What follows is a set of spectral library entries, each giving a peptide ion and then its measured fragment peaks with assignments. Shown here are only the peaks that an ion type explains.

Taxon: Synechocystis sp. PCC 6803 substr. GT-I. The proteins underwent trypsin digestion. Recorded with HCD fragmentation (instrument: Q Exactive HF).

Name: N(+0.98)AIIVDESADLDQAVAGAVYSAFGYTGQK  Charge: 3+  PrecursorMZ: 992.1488
244.0936	15 internal DQ
299.1717	10 internal QAV
300.1553	57 b3
332.1925	20 y3
385.2437	10 a4
413.2393	58 b4
433.2404	30 y4
512.3090	30 b5
596.3055	20 y5
627.3359	7 b6
653.3280	47 y6
739.3464	26 b7-NH3
756.3774	21 b7
800.3941	52 y7
843.4102	8 b8
871.4293	40 y8
958.4658	57 y9
1029.4749	8 b10
1121.5245	100 y10
1220.5984	44 y11
1291.6429	9 y12
1348.6528	63 y13
1419.6880	38 y14
1456.6750	17 b14
Assignment confidence: 95%